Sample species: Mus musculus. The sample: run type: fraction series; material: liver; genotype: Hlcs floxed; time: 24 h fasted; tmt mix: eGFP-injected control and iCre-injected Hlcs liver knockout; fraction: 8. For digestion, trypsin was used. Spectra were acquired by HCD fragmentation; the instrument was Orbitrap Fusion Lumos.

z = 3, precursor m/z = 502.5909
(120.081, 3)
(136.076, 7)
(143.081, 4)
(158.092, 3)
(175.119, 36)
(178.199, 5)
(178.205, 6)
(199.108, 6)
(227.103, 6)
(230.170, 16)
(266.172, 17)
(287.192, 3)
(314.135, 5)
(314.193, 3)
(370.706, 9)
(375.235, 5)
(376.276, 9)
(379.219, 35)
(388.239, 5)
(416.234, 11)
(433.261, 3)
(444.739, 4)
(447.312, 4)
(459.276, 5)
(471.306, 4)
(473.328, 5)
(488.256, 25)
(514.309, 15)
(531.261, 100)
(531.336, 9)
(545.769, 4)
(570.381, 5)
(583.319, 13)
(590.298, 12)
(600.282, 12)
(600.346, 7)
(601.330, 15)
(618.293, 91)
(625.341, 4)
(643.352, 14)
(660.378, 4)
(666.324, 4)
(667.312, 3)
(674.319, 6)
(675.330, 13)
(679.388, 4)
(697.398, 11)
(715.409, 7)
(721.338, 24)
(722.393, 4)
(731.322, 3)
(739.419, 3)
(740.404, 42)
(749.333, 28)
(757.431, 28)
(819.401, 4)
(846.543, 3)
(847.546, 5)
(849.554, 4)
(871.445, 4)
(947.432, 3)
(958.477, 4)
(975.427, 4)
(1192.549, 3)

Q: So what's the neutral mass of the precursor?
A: Subtract 1.00728 from the m/z and multiply the result by 3: 1504.751 Da.

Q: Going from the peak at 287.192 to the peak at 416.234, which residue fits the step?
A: Observed 129.042, residue mass 129.043, matched to glutamate (E).

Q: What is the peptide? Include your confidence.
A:
1) (+229.16)-GEDSMPESLRR - confident, 99%

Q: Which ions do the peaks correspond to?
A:
158.092  y1-NH3+
175.119  y1+
199.108  int(PE-CO)
227.103  int(PE)
230.170  intact tag
266.172  y4++
287.192  b1+
314.135  int(PES)
314.193  y2-NH3+
370.706  y6-NH3++
379.219  y6++
388.239  a2+
416.234  b2+
444.739  y7++
488.256  y8++
514.309  y4-NH3+
531.261  b3+
531.336  y4+
545.769  y9++
583.319  int(PESLR)
590.298  a4+
600.282  b4-H2O+
618.293  b4+
643.352  y5-NH3+
660.378  y5+
666.324  b10++
721.338  a5+
731.322  b5-H2O+
739.419  y6-H2O+
740.404  y6-NH3+
749.333  b5+
757.431  y6+
871.445  y7-NH3+
947.432  a7+
958.477  y8-NH3+
975.427  b7+

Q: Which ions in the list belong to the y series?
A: y1, y4, y5, y6, y7, y8 and y9.